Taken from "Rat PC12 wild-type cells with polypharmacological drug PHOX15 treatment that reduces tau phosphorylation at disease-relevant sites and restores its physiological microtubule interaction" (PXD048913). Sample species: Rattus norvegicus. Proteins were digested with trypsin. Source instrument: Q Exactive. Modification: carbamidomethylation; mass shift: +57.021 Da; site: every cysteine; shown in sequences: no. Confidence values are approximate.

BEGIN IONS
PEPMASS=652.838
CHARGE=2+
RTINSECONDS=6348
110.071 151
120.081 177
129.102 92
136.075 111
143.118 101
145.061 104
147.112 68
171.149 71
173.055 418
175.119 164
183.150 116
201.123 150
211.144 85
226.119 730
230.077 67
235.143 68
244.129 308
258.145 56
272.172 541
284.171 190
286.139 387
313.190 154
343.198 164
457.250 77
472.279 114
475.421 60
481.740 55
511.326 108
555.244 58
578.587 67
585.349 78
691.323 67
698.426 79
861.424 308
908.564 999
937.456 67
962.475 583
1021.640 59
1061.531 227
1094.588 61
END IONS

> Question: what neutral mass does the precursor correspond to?
The value is 1303.661 Da, the product of (m/z − 1.00728) and 2.

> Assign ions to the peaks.
imm(H) (110.071), imm(F) (120.081), y1-H2O (129.102), b1 (145.061), y1 (147.112), internal-VT (201.123), b2-H2O (226.119), b2 (244.129), internal-VTG (258.145), y2 (284.171), b3 (343.198), y8^2 (481.740), y5 (691.323), y7 (861.424), y8 (962.475), y9 (1061.531)

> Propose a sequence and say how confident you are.
[+43.0058]-TVVTGIEMFHK
Match probability: 85%

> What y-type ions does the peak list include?
y1, y2, y5, y7, y8 and y9.